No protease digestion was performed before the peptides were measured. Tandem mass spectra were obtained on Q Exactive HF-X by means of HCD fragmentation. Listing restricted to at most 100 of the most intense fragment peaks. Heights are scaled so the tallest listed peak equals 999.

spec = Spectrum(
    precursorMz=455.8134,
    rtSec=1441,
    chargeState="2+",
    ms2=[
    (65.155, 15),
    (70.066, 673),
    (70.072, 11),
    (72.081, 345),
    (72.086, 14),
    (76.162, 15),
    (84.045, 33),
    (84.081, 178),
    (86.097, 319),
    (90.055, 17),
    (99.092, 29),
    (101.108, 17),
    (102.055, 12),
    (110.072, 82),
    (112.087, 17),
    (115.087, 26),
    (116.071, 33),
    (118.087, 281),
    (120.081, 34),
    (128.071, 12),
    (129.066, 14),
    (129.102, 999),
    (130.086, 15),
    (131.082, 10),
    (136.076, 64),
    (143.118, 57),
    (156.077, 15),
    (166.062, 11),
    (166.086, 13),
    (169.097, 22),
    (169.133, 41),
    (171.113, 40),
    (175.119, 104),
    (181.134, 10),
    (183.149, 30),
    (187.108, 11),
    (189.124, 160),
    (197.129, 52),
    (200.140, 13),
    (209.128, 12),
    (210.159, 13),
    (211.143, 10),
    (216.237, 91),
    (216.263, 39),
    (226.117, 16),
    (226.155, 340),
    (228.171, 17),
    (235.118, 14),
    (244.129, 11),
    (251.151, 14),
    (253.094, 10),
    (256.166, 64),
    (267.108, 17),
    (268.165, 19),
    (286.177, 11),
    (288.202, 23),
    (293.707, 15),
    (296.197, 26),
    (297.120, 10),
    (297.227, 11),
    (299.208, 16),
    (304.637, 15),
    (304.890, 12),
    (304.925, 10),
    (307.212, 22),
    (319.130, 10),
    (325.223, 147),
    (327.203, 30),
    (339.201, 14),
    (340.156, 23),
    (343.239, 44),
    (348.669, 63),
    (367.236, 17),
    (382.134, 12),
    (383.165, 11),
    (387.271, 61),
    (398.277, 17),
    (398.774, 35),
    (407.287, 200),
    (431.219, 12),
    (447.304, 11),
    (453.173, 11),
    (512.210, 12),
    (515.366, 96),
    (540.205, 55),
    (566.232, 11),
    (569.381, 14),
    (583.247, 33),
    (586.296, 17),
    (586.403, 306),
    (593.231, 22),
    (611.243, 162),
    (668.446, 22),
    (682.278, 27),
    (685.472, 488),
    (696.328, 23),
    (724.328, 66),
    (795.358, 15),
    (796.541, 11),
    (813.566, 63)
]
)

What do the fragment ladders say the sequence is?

Precursor: m/z 455.8134; charge: 2+; neutral mass: 909.612 Da.

y-ion ladder, read starting at the C-terminus, from H2O plus a proton (19.018):
y1 175.119: +156.101 = R
y2 288.202: +113.083 = L/I
y3 387.271: +99.069 = V
y4 515.366: +128.095 = K
y5 586.403: +71.037 = A
y6 685.472: +99.069 = V
y7 813.566: +128.094 = K
The last y ion falls 97.05 short of MH+, which corresponds to P

b series from the N-terminal end, starting value H+ (1.007):
b2 226.155: +225.148 = possibly K + P (order not shown)
b3 325.223: +99.068 = V

The spectrum is assigned to PKVAKVLR, calculated mass 909.612 Da. These steps cannot tell L from I.

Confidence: 0.99
Explained peaks:
- Imm-P, 70.066
- Imm-V, 72.081
- Imm-K-NH3, 84.081
- Imm-L/I, 86.097
- Imm-K, 101.108
- Imm-R-NH3, 112.087
- int VA-CO, 143.118
- int VA, 171.113
- y1, 175.119
- int AK, 200.140
- b2-NH3, 209.128
- b2, 226.155
- int KV, 228.171
- y2, 288.202
- y5²⁺, 293.707
- a3, 297.227
- int KVA, 299.208
- b3-H2O, 307.212
- b3, 325.223
- y6²⁺, 343.239
- y3, 387.271
- int VAKV, 398.277
- y7-NH3²⁺, 398.774
- y7²⁺, 407.287
- parent-NH3²⁺, 447.304
- y4, 515.366
- y5-NH3, 569.381
- y5, 586.403
- y6-NH3, 668.446
- y6, 685.472
- y7-NH3, 796.541
- y7, 813.566